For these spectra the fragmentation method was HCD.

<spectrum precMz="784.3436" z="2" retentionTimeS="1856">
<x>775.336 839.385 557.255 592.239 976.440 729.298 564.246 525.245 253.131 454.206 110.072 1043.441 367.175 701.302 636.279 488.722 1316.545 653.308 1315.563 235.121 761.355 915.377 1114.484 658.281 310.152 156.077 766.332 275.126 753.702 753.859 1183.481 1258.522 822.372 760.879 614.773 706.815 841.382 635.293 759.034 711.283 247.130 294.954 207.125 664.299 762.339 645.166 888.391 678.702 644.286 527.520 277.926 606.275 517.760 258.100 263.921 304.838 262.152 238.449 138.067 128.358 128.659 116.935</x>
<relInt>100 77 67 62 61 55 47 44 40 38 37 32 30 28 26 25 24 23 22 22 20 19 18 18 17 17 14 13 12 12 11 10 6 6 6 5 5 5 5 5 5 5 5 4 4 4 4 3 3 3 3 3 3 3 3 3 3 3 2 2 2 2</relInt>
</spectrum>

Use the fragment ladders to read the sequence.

Precursor (2+) at m/z 784.3436: neutral mass 1566.673 Da.

The y ions, taken from the C-terminus, build up from water plus a proton (19.018):
y1 156.077: +137.059 = H
y2 253.131: +97.054 = P
y3 310.152: +57.021 = G
y4 367.175: +57.023 = G
y5 454.206: +87.031 = S
y6 525.245: +71.039 = A
y7 653.308: +128.063 = Q
y8 839.385: +186.077 = W
y9 976.440: +137.055 = H
What is left from the last y ion to MH+: 591.24 = a gap that this step does not resolve

The b series goes from the N-terminus, and its starting value is a proton (1.007):
b 592.239: +591.232 = a gap that this step does not resolve
b 729.298: +137.059 = H
b 915.377: +186.079 = W
b 1043.441: +128.064 = Q
b 1114.484: +71.043 = A
b 1258.522: +144.038 = a gap that fits G + S (order open)
b 1315.563: +57.041 = G
The whole peptide (MH+ - H2O) lies 234.11 above the last b ion, matching a gap that fits A + Y, or F + S, or H + P (order open)

Combined: <gap 591.232>HWQASGGPH. These steps give only the mass of each gap.

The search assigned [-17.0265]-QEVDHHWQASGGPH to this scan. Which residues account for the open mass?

591.232 = [-17.0265]-QEVDH (calculated 591.229)
Calculated mass 1566.660 Da; observed 1566.673 Da.

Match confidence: secure, 99%
Peak identities:
imm. H 110.072
y1-H2O 138.067
y1 156.077
y2-H2O 235.121
HH-CO internal 247.130
y2 253.131
HH internal 275.126
y3 310.152
y4 367.175
y5 454.206
y9^2+ 488.722
y6 525.245
y10^2+ 557.255
a5 564.246
b5 592.239
y11^2+ 614.773
y7-H2O 635.293
y7-NH3 636.279
y7 653.308
b12^2+ 658.281
y12^2+ 664.299
a6 701.302
b13^2+ 706.815
b6-H2O 711.283
b6 729.298
precursor-H2O^2+ 775.336
y8 839.385
b7 915.377
y9 976.440
b8 1043.441
b9 1114.484
b10-H2O 1183.481
b11 1258.522
b12 1315.563